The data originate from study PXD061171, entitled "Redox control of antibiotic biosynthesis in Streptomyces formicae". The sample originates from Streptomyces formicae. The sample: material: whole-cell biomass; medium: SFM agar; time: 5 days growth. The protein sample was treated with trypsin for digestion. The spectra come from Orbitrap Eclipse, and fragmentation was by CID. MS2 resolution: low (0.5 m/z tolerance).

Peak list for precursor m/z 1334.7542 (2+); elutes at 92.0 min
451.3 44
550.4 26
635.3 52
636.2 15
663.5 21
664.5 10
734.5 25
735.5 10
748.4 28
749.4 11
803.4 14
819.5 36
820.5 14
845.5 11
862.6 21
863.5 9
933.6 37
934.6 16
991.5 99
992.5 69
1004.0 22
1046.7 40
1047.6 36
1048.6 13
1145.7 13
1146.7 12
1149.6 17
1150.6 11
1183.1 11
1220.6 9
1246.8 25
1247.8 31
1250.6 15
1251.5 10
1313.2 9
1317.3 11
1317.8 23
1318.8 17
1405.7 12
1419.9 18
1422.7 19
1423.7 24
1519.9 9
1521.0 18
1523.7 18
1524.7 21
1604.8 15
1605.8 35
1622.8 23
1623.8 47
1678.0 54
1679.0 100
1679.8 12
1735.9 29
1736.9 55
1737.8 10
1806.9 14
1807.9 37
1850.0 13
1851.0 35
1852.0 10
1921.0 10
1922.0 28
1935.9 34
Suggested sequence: [+304.2071]-TNDIAGDGTTTATVLAQALVK[+304.2071], almost certain, 99%
Modifications: a TMTpro tag on the N-terminus and a TMTpro tag on K21; Share of listed intensity explained: 63%; Bond coverage: 16 of 20; From protein: Chaperonin GroEL (groEL, A0A291QDT9); Observed mass: 2667.494 Da; Stretches of unproven order: T1-D3, G6-D7, G8-T9
What each peak is:
451.3 y_1
550.4 y_2
635.3 b_3
636.2 b_3 iso1
663.5 y_3
664.5 y_3 iso1
734.5 y_4
735.5 y_4 iso1
748.4 b_4
749.4 b_4 iso1
819.5 b_5
820.5 b_5 iso1
845.5 y_5-NH3
862.6 y_5
863.5 y_5 iso1
933.6 y_6
934.6 y_6 iso1
991.5 b_7
992.5 b_7 iso1
1046.7 y_7
1145.7 y_8
1149.6 b_9
1150.6 b_9 iso1
1246.8 y_9
1250.6 b_10
1251.5 b_10 iso1
1317.8 y_10
1318.8 y_10 iso1
1405.7 b_12-NH3
1422.7 b_12
1519.9 y_12
1523.7 b_13
1524.7 b_13 iso1
1604.8 b_14-H2O
1605.8 b_14-NH3
1622.8 b_14
1678.0 y_14
1735.9 b_15
1806.9 b_16
1850.0 y_16
1921.0 y_17